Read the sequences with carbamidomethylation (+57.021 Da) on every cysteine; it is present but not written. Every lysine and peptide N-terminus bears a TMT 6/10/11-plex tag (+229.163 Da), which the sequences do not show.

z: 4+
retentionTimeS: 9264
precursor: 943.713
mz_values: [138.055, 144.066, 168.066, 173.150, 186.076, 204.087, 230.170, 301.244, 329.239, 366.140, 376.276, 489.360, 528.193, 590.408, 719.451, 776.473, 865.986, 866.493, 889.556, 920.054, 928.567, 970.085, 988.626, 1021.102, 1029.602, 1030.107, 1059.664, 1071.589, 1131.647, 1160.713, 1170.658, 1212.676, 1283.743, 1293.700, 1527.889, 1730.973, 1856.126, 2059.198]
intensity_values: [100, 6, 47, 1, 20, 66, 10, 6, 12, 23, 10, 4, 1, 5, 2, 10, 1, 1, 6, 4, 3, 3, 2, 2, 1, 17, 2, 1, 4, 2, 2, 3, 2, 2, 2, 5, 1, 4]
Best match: VPGNVTAVLGETLK carrying about 1915 Da of N-glycan of unsettled composition, taking the precursor as the M+1 isotope peak (fairly confident)
Observed mass: 3770.823 Da
Peak labels:
y_1: 376.276
y_2: 489.360
y_3: 590.408
y_4: 719.451
y_5: 776.473
y_6: 889.556
y_7: 988.626
y_8: 1059.664
y_9: 1160.713
y_13: 1527.889
b_1: 329.239
a_1: 301.244
ox HexNAc fragment: 138.055
ox HexNAc fragment: 144.066
ox HexNAc-2H2O: 168.066
ox HexNAc-H2O: 186.076
ox HexNAc: 204.087
ox HexHexNAc: 366.140
ox Hex2HexNAc: 528.193
Y0^2: 928.567
Y1^2: 1030.107
Y2^2: 1131.647
Y3^2: 1212.676
Y4^2: 1293.700
Y0: 1856.126
Y1: 2059.198
cleaved tag: 230.170

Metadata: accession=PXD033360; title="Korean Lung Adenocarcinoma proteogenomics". The sample analysed here came from Homo sapiens. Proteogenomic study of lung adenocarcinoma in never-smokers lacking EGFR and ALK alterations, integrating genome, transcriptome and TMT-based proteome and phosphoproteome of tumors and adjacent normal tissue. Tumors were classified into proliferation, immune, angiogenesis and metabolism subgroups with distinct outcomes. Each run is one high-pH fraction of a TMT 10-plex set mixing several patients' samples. Experimental condition: material: lung tissue; clinical group: never-smoker lung adenocarcinoma without EGFR or ALK alteration; extract: tryptic peptides, high-pH reversed-phase fraction, global proteome; fraction: 6. Protease: trypsin. Acquisition details: instrument Q Exactive, fragmentation HCD.